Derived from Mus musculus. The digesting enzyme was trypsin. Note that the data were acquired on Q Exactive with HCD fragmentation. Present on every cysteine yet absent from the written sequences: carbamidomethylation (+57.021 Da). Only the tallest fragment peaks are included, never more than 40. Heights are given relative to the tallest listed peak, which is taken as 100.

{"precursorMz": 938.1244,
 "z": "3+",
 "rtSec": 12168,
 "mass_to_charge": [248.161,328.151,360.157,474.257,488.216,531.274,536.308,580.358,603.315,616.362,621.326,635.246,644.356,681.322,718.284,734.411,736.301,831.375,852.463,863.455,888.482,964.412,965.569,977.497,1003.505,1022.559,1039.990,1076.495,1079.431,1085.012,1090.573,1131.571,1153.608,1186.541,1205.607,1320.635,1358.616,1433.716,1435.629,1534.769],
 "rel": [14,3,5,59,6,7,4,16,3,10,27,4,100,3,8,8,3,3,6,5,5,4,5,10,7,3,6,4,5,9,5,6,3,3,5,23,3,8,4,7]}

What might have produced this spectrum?
M[+15.9949]RNIIPFDQM[+15.9949]TIDDLNEIFPETK
Confidence: 99%
Close rivals: none

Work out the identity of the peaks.
248.161: y2; 474.257: y4; 621.326: y5; 734.411: y6; 863.455: y7; 977.497: y8; 1090.573: y9; 1205.607: y10; 603.315: y10(2+); 1320.635: y11; 1433.716: y12; 1534.769: y13; 1085.012: y18(2+); 531.274: b4; 644.356: b5; 888.482: b7; 1003.505: b8; 1131.571: b9; 1039.990: b17(2+); 1076.495: y18-17(2+); 580.358: b5-64; 681.322: b11-18(2+); 616.362: a5; 328.151: int. PET; 360.157: int. PFD; 488.216: int. PFDQ; 736.301: int. PFDQM[+15.9949]T

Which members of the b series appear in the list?
b4, b5, b7, b8, b9 and b17.

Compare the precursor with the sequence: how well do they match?
By calculation the m/z is 938.1226, which means an error of +1.9 ppm.